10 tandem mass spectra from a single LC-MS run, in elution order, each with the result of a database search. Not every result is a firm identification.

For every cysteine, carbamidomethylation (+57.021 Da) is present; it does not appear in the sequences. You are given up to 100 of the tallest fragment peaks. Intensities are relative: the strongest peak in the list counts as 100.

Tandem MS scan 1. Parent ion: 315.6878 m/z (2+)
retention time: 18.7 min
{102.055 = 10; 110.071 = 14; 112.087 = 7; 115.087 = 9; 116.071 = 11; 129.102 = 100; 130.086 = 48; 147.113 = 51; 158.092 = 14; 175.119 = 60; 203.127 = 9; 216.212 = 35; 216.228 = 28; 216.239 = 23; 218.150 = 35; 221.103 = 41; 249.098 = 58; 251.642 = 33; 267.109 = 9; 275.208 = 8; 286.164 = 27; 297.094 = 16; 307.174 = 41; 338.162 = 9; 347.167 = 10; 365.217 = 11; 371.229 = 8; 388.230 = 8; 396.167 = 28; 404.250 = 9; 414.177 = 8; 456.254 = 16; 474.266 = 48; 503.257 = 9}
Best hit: unassigned

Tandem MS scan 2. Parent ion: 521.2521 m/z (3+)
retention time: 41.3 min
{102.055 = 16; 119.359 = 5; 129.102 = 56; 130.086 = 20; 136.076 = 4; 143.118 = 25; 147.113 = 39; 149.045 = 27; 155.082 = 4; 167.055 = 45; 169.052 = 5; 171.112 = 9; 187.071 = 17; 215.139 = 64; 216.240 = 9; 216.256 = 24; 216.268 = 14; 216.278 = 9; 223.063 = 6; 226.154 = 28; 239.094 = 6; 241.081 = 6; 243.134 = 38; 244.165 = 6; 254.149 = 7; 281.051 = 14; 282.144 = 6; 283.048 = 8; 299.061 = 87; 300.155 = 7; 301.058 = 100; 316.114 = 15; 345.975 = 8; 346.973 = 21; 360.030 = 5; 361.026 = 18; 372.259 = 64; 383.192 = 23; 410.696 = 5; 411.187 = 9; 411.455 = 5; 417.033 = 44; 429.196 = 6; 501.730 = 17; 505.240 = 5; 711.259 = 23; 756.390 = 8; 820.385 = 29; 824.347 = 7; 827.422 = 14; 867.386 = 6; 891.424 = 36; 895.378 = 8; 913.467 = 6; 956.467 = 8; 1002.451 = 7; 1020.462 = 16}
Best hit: IEEGIEAGEM(ox)DPKK
Confidence: near certain
Lower-ranked matches: none
PTMs: oxidation on M10
Monoisotopic mass: 1560.7341 Da
Protein match: NADH-ubiquinone oxidoreductase (NAMH_1421, B9L625)
What each peak is: a2 (215.139), y3 (372.259), y1-H2O (129.102), y1 (147.113), b2 (243.134), y8 (891.424), y7 (820.385), y1-NH3 (130.086), y9-H2O^2 (501.730), imm E (102.055), y9 (1020.462), internal EEG (316.114), y8-CH4SO (827.422), b4-H2O (411.187), y7-CH4SO (756.390), y9-CH4SO (956.467), internal EGI (300.155), y9-H2O (1002.451), b4 (429.196), internal EGI-H2O (282.144), y7^2 (410.696)

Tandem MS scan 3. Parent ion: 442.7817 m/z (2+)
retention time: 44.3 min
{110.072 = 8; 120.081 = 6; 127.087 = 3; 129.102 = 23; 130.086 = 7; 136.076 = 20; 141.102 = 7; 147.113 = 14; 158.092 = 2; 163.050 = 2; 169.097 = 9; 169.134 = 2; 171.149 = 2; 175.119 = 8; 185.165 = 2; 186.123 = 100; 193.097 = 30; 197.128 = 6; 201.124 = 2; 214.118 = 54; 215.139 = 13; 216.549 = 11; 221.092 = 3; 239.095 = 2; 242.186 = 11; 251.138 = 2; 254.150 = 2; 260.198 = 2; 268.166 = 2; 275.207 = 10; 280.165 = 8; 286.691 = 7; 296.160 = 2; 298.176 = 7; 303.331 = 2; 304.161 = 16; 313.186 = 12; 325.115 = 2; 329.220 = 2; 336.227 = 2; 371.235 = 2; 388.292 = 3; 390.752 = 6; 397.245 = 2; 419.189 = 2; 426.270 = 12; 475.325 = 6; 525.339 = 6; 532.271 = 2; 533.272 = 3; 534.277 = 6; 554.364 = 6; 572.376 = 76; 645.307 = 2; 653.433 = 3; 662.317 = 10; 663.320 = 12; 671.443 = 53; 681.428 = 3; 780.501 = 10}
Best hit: no peptide assigned

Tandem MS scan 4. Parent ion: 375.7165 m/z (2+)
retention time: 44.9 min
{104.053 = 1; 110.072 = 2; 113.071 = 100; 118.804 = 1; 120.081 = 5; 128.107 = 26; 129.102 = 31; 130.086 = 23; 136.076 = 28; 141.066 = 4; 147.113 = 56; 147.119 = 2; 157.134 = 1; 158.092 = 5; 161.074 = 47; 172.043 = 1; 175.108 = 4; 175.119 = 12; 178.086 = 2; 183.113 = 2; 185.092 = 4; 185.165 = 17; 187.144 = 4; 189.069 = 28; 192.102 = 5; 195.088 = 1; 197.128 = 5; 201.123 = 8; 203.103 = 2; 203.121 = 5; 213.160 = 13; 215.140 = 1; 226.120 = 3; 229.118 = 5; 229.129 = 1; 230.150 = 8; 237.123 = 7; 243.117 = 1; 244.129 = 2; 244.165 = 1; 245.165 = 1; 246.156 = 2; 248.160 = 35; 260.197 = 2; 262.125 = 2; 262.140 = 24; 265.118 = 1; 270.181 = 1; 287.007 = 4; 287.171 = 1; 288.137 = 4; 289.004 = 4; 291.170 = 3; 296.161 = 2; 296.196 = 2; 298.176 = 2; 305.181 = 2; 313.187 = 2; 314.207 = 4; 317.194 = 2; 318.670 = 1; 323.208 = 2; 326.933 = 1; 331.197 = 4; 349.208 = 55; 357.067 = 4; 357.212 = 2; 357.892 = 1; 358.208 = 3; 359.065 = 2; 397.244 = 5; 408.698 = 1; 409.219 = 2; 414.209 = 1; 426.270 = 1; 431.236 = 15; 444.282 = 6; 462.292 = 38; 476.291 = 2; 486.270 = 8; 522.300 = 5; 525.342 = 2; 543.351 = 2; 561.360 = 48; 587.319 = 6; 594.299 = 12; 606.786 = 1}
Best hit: unidentified

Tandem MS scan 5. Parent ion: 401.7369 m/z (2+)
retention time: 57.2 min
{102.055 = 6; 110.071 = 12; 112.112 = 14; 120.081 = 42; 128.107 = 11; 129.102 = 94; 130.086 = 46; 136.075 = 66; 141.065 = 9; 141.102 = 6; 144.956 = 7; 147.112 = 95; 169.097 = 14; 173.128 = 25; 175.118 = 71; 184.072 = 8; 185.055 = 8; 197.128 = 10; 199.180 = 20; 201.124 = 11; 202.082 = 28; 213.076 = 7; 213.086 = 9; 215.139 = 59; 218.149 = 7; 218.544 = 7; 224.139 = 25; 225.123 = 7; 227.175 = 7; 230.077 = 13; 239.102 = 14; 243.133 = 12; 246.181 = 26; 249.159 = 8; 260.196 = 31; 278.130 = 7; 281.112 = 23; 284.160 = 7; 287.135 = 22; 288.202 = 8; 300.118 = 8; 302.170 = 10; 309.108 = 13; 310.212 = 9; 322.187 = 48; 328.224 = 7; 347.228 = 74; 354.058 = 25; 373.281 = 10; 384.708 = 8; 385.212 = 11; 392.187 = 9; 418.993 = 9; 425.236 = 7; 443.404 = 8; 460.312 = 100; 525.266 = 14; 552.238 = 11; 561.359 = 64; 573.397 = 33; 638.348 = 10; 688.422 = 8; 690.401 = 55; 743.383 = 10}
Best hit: NDLITVK
Confidence: very likely
Lower-ranked matches: none
PTMs: none
Monoisotopic mass: 801.4596 Da
Protein match: glutamate synthase (NADPH) (NAMH_1569, B9L6G9)
What each peak is: y4 (460.312), y1 (147.112), y1-H2O (129.102), y3 (347.228), y1-NH3 (130.086), y5 (573.397), a2 (202.082), y2 (246.181), b2 (230.077), b6-H2O (638.348), internal LIT-H2O (310.212), y6 (688.422), internal LIT (328.224)

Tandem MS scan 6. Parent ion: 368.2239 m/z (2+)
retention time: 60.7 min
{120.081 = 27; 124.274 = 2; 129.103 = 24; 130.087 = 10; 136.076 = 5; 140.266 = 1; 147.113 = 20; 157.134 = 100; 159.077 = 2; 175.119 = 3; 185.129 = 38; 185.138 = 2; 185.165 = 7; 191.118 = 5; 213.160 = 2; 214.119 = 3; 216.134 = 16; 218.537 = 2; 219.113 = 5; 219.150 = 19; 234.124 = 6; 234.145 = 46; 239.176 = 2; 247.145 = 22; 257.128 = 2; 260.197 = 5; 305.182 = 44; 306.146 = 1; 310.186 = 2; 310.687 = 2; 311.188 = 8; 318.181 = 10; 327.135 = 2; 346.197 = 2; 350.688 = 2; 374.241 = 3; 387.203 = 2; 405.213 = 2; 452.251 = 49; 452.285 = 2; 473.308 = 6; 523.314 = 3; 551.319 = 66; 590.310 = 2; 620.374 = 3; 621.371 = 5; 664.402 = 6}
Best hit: ALVFASK
Confidence: very likely
Lower-ranked matches: none
PTMs: none
Monoisotopic mass: 734.4327 Da
Protein match: Spermidine synthase (NAMH_0034, B9L768)
What each peak is: a2 (157.134), y5 (551.319), y4 (452.251), y2 (234.145), y3 (305.182), b2 (185.129), imm F (120.081), y1-H2O (129.103), internal VF (247.145), y1 (147.113), internal VF-CO (219.150), y2-H2O (216.134), internal VFA (318.181), y1-NH3 (130.087), internal LV-CO (185.165), y6 (664.402), internal FA (219.113), internal FA-CO (191.118), internal VFAS (405.213), internal LV (213.160), internal AS (159.077), internal FAS (306.146)

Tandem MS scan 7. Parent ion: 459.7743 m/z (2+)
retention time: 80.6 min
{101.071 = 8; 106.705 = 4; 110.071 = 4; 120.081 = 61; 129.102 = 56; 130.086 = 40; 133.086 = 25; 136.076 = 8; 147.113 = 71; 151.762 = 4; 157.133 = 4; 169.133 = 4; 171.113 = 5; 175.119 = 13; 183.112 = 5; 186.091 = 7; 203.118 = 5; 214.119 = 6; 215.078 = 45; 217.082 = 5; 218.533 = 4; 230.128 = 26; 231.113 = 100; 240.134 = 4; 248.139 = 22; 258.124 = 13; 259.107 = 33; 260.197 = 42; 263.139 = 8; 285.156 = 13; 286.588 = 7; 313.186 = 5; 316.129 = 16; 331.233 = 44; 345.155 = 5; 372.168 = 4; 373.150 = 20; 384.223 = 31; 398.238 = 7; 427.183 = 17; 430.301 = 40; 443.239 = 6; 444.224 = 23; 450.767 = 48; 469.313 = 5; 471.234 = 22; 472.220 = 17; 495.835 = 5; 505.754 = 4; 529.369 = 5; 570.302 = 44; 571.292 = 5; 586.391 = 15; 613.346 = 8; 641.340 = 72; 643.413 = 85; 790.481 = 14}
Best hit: QFGGVVAIK
Confidence: near certain
Lower-ranked matches: none
PTMs: none
Monoisotopic mass: 917.5335 Da
Protein match: Abc transport system ATP-binding protein (NAMH_0209, B9L7M5)
What each peak is: y7 (643.413), b7-H2O (641.340), y1 (147.113), imm F (120.081), y1-H2O (129.102), prec-H2O^2 (450.767), y3 (331.233), b6-H2O (570.302), y2 (260.197), y1-NH3 (130.086), y4 (430.301), b2-NH3 (259.107), a2 (248.139), b5-H2O (471.234), b4-NH3 (373.150), b5-NH3 (472.220), b3-NH3 (316.129), y6 (586.391), y8 (790.481), b2-H2O (258.124), a1 (101.071), internal GGV (214.119), y5 (529.369), b6-NH3 (571.292), internal VA (171.113), internal GGVV (313.186), b4-H2O (372.168)

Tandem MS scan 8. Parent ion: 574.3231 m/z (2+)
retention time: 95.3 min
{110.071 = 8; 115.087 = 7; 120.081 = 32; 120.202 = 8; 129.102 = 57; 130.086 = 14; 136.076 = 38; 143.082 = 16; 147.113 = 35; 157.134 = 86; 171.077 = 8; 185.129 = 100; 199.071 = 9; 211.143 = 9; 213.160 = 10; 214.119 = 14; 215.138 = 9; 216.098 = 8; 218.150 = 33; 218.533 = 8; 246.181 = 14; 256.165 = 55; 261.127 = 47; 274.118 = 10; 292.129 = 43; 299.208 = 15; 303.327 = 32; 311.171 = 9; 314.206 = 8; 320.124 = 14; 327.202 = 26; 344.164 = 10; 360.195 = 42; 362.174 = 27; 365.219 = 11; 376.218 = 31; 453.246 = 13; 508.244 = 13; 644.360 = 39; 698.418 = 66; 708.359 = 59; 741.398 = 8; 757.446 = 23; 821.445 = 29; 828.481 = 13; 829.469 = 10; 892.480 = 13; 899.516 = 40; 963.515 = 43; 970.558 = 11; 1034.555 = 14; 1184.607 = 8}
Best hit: IASALALM(ox)DVK
Confidence: toss-up
Lower-ranked matches: IAASLALM(ox)DVK - long shot
Two adjacent residues could be the other way round.
What each peak is for the leading candidate: b2 (185.129), a2 (157.134), y1-H2O (129.102), internal ALA (256.165), y9 (963.515), y9-CH4SO (899.516), y1 (147.113), y10 (1034.555), y2 (246.181), y1-NH3 (130.086), y4 (508.244), y10-CH4SO (970.558), y5^2 (311.171)

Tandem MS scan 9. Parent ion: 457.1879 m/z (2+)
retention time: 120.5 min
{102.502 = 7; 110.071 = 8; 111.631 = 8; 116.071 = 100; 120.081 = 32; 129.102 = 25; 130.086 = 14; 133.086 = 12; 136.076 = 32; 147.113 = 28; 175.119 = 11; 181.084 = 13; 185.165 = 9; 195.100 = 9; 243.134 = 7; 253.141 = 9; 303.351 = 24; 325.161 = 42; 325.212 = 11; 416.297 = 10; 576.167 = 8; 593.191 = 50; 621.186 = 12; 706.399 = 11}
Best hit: none found

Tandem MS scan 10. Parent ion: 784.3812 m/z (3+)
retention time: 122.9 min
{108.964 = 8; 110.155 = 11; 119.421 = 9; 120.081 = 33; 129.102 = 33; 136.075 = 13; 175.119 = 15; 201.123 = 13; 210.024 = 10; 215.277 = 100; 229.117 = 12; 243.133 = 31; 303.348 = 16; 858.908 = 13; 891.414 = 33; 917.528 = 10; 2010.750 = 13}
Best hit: unknown

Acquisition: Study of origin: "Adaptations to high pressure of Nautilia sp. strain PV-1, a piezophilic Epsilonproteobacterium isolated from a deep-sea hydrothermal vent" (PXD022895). Organism: Nautilia sp. PV-1. The study examines how hydrostatic pressure affects protein expression in a piezophilic, thermophilic, chemolithoautotrophic deep-sea vent bacterium. Cells were grown in a high-pressure continuous culture at high pressure (20 MPa) and low pressure, and in low-pressure batch culture, and compared by label-free spectral-counting proteomics with two biological and two technical replicates. Experimental condition: strain: PV-1; material: cells; genome: NZ_CP026530. The protein sample was treated with trypsin for digestion. MS instrument: Q Exactive HF.